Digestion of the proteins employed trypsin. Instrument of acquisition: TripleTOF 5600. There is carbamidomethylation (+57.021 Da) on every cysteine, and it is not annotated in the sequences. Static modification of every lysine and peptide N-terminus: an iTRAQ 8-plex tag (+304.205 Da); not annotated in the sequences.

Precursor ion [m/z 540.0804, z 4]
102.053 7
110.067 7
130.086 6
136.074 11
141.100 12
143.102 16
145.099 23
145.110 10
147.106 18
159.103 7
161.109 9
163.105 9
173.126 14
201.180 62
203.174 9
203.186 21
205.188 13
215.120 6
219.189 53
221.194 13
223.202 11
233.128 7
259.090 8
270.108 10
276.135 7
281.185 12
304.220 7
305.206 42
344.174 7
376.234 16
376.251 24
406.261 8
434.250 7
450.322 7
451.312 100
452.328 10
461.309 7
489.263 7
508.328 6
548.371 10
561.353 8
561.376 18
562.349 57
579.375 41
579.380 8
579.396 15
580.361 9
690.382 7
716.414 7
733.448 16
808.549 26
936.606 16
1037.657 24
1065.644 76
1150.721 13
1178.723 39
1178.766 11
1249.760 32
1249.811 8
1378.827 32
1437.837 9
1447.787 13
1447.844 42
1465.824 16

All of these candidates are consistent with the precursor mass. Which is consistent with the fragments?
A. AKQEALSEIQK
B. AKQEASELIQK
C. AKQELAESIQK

C: AKQELAESIQK. Matched b and y ion counts: 8 for A, 7 for B and 10 for C.

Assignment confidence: high
Fragment matches:
b1	376.25
y1	451.31
y2-NH3	562.35
y2	579.38
b2	808.55
b3	936.61
a4	1037.66
b4	1065.64
b5	1178.72
b6	1249.76
b7	1378.83
a8	1437.84
b8-H2O	1447.84
b8	1465.82